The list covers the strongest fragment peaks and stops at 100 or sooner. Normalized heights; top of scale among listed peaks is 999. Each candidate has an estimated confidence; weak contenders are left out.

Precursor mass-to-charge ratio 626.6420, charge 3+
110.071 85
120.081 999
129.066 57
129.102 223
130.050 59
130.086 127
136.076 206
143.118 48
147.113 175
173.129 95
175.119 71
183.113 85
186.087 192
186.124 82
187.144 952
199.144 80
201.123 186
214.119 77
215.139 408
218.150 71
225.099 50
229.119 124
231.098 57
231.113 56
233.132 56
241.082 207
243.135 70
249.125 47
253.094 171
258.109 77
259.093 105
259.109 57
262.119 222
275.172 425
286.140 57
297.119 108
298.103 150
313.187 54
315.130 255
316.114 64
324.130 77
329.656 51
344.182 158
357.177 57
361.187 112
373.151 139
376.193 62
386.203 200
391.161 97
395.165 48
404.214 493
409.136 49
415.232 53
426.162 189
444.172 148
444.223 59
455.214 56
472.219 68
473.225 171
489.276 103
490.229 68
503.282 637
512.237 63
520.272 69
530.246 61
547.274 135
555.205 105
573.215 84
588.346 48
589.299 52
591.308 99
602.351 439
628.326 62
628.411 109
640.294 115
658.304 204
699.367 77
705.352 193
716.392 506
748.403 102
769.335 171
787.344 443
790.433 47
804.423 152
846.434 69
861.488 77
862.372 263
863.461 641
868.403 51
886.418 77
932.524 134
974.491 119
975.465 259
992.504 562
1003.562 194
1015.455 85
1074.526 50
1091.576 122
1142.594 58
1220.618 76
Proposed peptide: TLEEGQEVEFNVVEGAK, very strong
Modified residues: none
Molecular formula: C81H128N20O31
Theoretical neutral mass: 1876.9054 Da
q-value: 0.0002
Residues whose order the peaks leave open: T1-L2
Peaks accounted for:
| m/z | ion |
|---|---|
| 120.081 | F immonium |
| 187.144 | a2 |
| 863.461 | y8 |
| 503.282 | y5 |
| 992.504 | y9 |
| 716.392 | y7 |
| 404.214 | y4 |
| 787.344 | b7 |
| 602.351 | y6 |
| 275.172 | y3 |
| 215.139 | b2 |
| 315.130 | internal-EGQ |
| 129.102 | y1-H2O |
| 262.119 | internal-FN |
| 241.082 | internal-EE-H2O |
| 658.304 | b6 |
| 386.203 | y4-H2O |
| 186.087 | internal-GQ |
| 201.123 | y2-NH3 |
| 147.113 | y1 |
| 473.225 | b4 |
| 769.335 | b7-H2O |
| 344.182 | b3 |
| 298.103 | internal-EEG-H2O |
| 444.172 | internal-EEGQ |
| 373.151 | internal-EFN-H2O |
| 130.086 | y1-NH3 |
| 229.119 | internal-EV |
| 1091.576 | y10 |
| 974.491 | y9-H2O |
| 640.294 | b6-H2O |
| 361.187 | internal-FNV |
| 297.119 | internal-EGQ-H2O |
| 259.093 | internal-EE |
| 391.161 | internal-EFN |
| 1015.455 | b9 |
| 186.124 | internal-NV-CO |
| 199.144 | internal-VV |
| 214.119 | internal-NV |
| 699.367 | y7-NH3 |
| 886.418 | b8 |
| 258.109 | internal-QE |
| 1220.618 | y11 |
| 218.150 | y2 |
| 243.135 | internal-LE |
| 846.434 | y8-NH3 |
| 490.229 | internal-VEFN |
| 316.114 | internal-EEG |
| 512.237 | b5-H2O |
| 530.246 | b5 |
| 357.177 | internal-QEV |
| 286.140 | internal-VEG |
| 231.098 | internal-EE-CO |
| 129.066 | internal-GA |
| 455.214 | b4-H2O |
| 313.187 | internal-NVV |
| 868.403 | b8-H2O |
Further peaks fit a co-eluting peptide: LAHDDFYLVVNASNTAK, 3+, precursor 626.65. Ions: y5 520.272, y6 591.308, y7 705.352, y8 804.423, b7 862.372, b9 1074.526

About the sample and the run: Protease used: trypsin. MS/MS on Orbitrap Exploris 480, fragmentation by HCD.